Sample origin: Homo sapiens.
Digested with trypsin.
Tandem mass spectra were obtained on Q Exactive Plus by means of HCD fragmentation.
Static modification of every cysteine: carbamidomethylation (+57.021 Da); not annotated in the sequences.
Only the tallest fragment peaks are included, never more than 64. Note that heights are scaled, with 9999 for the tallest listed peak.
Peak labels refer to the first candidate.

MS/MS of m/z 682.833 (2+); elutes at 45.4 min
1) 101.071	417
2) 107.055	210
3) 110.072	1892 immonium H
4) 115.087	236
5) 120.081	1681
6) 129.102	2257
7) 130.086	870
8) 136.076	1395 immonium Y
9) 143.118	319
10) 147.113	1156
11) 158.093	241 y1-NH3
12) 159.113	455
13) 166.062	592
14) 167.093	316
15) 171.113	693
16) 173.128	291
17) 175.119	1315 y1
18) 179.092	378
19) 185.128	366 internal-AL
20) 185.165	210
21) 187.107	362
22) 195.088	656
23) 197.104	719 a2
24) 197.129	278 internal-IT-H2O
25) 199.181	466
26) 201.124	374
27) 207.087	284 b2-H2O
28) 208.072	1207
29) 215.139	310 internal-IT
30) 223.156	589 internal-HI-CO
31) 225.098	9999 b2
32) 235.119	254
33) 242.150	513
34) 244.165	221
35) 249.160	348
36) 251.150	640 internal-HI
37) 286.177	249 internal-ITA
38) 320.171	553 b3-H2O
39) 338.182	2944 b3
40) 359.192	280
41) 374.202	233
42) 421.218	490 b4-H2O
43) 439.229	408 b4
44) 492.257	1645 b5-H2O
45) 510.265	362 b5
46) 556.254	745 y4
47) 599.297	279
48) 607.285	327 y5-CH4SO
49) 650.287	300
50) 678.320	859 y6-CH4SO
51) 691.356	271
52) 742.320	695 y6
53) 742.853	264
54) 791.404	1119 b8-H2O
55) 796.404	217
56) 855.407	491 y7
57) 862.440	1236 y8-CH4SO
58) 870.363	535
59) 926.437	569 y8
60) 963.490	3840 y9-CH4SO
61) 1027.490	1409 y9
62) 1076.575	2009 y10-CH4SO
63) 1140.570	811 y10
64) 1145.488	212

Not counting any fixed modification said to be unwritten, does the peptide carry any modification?
Yes, it is modified: oxidation on M11.

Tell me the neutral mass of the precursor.
1363.651 Da = 2 × (m/z − 1.00728).

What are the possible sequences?
  SHITALADYAM(ox)R (prob. 99%)

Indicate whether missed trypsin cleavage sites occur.
None were missed.